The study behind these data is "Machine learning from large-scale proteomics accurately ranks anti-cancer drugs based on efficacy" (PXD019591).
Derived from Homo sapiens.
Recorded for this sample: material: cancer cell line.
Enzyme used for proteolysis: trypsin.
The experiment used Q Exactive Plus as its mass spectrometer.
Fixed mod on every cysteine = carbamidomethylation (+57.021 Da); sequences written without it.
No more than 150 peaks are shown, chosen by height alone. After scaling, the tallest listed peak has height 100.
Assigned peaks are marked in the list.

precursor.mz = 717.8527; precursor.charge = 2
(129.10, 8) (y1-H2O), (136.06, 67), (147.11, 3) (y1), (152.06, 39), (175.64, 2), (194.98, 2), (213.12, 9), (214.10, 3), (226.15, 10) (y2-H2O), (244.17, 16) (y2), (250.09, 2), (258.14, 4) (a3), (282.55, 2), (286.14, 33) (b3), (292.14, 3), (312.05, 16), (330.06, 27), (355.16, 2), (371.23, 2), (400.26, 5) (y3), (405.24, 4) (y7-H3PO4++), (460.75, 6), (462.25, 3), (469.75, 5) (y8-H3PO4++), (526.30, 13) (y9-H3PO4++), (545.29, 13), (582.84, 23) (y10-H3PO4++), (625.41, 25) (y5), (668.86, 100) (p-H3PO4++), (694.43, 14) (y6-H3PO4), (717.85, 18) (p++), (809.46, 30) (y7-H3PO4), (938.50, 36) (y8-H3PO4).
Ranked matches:
* GDLLEDS[+79.9663]PKRPK (secure)
Modified residues: phosphorylation on S7 | From protein: Hepatoma-derived growth factor (HDGF, P51858) | Position in protein: 159-170 | Taxon: Homo sapiens | Specificity: one end was not made by the enzyme | Residues the ladder does not order: G1-L3, L4-S7, P8-K9